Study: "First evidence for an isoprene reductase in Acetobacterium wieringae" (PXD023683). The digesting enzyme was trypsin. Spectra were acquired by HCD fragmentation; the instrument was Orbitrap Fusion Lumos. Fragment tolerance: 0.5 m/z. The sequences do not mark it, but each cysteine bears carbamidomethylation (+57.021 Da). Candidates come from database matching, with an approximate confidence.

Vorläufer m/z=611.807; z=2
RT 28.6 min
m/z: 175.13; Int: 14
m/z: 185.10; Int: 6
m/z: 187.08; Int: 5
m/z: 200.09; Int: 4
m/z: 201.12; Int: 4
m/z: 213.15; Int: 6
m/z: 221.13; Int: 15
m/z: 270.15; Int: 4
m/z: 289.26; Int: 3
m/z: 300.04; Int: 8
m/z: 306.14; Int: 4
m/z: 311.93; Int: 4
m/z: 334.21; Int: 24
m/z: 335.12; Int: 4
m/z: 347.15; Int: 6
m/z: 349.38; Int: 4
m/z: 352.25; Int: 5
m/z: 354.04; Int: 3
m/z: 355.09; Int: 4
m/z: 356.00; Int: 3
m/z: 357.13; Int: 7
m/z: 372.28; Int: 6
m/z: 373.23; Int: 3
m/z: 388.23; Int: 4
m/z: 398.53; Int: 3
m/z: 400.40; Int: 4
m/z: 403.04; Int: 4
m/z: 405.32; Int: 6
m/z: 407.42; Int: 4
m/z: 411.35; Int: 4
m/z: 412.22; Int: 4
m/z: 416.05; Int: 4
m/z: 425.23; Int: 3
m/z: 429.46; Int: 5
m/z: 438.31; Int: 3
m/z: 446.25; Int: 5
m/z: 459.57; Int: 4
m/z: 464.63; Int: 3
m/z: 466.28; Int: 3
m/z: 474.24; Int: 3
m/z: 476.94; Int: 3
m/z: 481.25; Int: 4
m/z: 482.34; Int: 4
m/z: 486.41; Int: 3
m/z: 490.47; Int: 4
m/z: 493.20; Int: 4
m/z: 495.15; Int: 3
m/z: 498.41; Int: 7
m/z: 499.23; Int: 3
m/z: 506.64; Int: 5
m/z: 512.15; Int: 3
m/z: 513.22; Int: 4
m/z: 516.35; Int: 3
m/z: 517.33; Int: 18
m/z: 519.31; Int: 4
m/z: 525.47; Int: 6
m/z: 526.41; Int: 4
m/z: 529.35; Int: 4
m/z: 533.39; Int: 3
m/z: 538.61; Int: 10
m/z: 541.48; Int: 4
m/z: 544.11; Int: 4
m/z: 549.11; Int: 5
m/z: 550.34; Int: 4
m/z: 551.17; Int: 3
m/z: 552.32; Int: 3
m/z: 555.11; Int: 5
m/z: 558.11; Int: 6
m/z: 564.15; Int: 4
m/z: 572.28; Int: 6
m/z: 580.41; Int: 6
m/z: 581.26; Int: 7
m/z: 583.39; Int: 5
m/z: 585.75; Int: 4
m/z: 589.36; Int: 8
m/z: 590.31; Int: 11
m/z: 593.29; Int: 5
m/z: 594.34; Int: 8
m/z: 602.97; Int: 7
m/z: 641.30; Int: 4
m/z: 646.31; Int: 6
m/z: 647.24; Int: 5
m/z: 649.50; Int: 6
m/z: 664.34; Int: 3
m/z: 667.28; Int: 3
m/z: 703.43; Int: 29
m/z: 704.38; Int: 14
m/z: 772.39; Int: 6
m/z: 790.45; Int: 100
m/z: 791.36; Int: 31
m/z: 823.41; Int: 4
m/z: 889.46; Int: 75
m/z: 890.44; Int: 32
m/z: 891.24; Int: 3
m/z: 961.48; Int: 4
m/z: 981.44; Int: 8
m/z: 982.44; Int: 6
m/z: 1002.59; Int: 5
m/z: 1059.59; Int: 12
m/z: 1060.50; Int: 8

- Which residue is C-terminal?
  Arginine, symbol R.

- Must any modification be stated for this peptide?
  No, none to report.

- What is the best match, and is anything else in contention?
  YGIVSGEAVGDR, near certain, 99%

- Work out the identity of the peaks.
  {"175.13": "y1", "221.13": "b2", "306.14": "a3", "334.21": "b3", "347.15": "y3", "405.32": "a4", "446.25": "y4", "517.33": "y5", "646.31": "y6", "703.43": "y7", "704.38": "y7 isotope", "772.39": "y8-H2O", "790.45": "y8", "791.36": "y8 isotope", "889.46": "y9", "890.44": "y9 isotope", "1002.59": "y10", "1059.59": "y11", "1060.50": "y11 isotope"}